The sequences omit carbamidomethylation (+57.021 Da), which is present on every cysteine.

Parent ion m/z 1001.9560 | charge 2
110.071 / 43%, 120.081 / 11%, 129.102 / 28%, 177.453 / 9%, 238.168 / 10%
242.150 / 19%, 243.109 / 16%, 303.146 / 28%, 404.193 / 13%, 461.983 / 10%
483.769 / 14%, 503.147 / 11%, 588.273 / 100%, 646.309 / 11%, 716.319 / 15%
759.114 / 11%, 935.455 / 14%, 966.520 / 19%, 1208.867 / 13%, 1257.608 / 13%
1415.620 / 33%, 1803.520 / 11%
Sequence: GSARTDPHLCDFLETHF
Probability correct: 0.90
PTMs: only the fixed ones; Formula: C87H127N25O28S; Precursor mass error: -1.4 ppm; Share of listed intensity explained: 56%; Bond coverage: 5 of 16; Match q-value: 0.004; Organism: Homo sapiens; Measured neutral mass: 2001.897 Da; Order not shown by the fragments: G1-D6, P7-L9, C10-F12, L13-E14, H16-F17
Peak annotations:
110.071 immonium H
120.081 immonium F
303.146 y_2
404.193 y_3
588.273 b_6
646.309 y_5
935.455 b_9
1415.620 y_11

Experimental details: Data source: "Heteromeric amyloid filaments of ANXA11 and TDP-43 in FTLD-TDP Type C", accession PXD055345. Organism: Homo sapiens. Sample conditions: material: prefrontal cortex, sarkosyl-insoluble filament extract; clinical group: FTLD-TDP type C; extract: sarkosyl-insoluble, chymotrypsin digest; fraction: 5. Cleavage enzyme: chymotrypsin. Measured on Q Exactive Plus (HCD).